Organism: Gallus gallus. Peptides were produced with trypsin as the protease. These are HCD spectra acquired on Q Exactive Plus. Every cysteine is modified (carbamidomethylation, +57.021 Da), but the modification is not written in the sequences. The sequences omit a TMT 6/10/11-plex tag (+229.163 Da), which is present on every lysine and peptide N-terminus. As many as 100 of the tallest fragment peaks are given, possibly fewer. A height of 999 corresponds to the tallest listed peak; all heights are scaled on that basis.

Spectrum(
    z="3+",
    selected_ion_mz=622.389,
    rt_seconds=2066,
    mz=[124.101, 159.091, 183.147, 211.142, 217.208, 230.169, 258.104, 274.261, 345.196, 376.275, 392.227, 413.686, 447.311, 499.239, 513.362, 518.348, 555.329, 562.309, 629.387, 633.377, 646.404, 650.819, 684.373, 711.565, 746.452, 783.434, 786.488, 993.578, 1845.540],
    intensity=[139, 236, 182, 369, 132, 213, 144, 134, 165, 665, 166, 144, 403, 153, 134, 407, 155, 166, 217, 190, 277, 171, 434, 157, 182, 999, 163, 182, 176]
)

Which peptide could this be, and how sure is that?
DPQ(+0.98)LVPILIQAAK (highly likely, 95%)

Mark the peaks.
- internal-PI-CO, 183.147
- internal-PI, 211.142
- intact tag, 230.169
- b1, 345.196
- y1, 376.275
- y2, 447.311
- y3, 518.348
- y4, 646.404
- b4, 684.373
- b5, 783.434
- b7, 993.578

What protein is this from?
Sterol-4-alpha-carboxylate 3-dehydrogenase, decarboxylating (NSDHL, A0A8V0YP23), residues 180 to 192.

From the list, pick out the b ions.
b1, b4, b5 and b7.